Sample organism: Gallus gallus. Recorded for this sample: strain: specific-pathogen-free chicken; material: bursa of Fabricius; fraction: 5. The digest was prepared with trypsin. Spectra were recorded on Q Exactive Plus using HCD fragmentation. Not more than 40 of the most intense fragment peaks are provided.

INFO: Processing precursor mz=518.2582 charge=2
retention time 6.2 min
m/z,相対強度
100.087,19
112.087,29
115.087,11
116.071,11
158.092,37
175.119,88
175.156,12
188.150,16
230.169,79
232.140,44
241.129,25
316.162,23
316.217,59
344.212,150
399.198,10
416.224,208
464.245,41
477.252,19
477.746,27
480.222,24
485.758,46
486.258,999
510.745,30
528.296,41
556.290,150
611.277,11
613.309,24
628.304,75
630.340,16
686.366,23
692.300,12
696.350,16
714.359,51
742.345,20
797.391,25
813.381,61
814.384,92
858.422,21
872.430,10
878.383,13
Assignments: 175.119 [y1 +R] | 480.222 [y4 +GTM(ox)] | 692.300 [y6 +PD] | 344.212 [b1 +(tmt)-N] | 556.290 [b3 +PD] | 613.309 [b4 +G] | 714.359 [b5 +T] | 158.092 [y1-NH3] | 416.224 [y4-CH4SO] | 628.304 [y6-CH4SO] | 696.350 [b5-H2O] | 797.391 [b6-CH4SO] | 316.217 [a1] | 528.296 [a3] | 686.366 [a5] | 486.258 [precursor-CH4SO^2] | 112.087 [immonium R-NH3] | 230.169 [whole tag]
Best hit: (tmt)-NPDGTM(ox)R
Estimated confidence: confident, 99%
Not ruled out: none close
Formula: C38[13C]4H71N12[15N]O15S
Backbone bonds with an ion: 5 of 6
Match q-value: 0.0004
Source protein: Aldo-keto reductase family 1 member A1 (AKR1A1, Q5ZK84)
Organism: Gallus gallus
Measured neutral mass: 1034.502 Da